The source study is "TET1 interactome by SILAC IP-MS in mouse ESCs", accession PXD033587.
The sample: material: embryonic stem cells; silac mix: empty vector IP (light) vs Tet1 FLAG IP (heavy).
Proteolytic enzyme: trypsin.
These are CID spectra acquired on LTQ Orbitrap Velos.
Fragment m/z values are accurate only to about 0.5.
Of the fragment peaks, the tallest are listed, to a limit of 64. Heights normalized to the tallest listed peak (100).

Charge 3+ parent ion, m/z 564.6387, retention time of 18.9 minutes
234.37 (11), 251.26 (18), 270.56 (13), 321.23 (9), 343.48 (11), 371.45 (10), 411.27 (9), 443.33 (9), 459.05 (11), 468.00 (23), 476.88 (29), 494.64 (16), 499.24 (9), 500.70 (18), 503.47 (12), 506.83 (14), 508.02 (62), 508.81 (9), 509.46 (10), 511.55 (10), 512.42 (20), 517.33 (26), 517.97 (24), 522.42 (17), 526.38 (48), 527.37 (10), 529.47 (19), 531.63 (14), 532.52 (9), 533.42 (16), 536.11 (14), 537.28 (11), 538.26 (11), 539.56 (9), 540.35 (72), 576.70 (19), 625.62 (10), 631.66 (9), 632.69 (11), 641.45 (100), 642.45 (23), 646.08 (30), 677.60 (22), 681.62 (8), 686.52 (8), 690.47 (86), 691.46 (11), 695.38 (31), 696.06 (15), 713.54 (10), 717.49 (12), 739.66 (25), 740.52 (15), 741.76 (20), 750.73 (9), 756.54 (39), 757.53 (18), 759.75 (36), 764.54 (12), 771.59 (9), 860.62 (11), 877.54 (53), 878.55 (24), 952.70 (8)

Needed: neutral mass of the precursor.
Using (m/z − 1.00728) × 3, the mass is 1690.894 Da.

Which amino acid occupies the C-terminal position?
Residue: lysine (K).

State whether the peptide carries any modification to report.
Yes, modified as follows: a heavy SILAC label on R5 and a heavy SILAC label on K17.

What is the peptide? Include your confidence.
#1 SSQVR[+10.0083]PVSTVTPGSSGK[+8.0142] - confident

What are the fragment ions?
641.45 (y7); 540.35 (y6); 526.38 (b10^2+); 759.75 (y15^2+); 695.38 (y14^2+); 646.08 (y13^2+); 476.88 (b9^2+); 642.45 (y7 iso1); 764.54 (b7); 625.62 (b12^2+); 443.33 (y5)

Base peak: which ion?
The peak at m/z 641.45 is y7: the last 7 residues (TPGSSGK), charge 1+.

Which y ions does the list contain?
y5, y6, y7, y13, y14 and y15.

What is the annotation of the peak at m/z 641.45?
Ion y7 is the peak at m/z 641.45: the last 7 residues (TPGSSGK), charge 1+.